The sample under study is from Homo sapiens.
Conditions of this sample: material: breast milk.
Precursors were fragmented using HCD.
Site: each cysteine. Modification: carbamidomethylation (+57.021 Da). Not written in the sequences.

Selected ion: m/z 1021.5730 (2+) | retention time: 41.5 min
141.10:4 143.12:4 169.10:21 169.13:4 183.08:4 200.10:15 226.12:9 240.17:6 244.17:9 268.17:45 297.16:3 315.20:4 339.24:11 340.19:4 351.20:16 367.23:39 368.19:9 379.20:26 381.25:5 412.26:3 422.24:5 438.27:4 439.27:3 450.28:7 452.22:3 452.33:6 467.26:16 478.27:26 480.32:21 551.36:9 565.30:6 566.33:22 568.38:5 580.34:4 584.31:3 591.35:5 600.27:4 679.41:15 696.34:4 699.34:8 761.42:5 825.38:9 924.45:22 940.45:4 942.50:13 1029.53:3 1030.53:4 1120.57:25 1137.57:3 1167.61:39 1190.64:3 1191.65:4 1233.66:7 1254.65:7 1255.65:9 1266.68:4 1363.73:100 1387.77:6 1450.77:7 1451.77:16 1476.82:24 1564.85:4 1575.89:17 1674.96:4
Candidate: AQPAVVLPVPQPEIMEVPK
Chance of being right: 0.99
PTMs: none
Calculated mass: 2041.1282 Da
Precursor mass error: +1.6 ppm
Intensity explained: 57%
Protein: Beta-casein (CSN2, P05814)
Protein's organism: Homo sapiens
Precursor neutral mass: 2041.131 Da
Order not fixed by the main ion series: A1-Q2, P10-Q11, P12-V17, P18-K19
Matched peaks: 244.17: y2, 942.50: y8, 1167.61: y10, 584.31: y10(2+), 1266.68: y11, 1363.73: y12, 1476.82: y13, 1575.89: y14, 1674.96: y15, 200.10: b2, 297.16: b3, 368.19: b4, 467.26: b5, 566.33: b6, 679.41: b7, 183.08: b2-NH3, 439.27: a5, 268.17: int PAV, 340.19: int PEI, 367.23: int PAVV, 422.24: int PVPQ, 480.32: int PAVVL, 565.30: int PQPEI, 600.27: int PEIME, 696.34: int PQPEIM, 699.34: int PEIMEV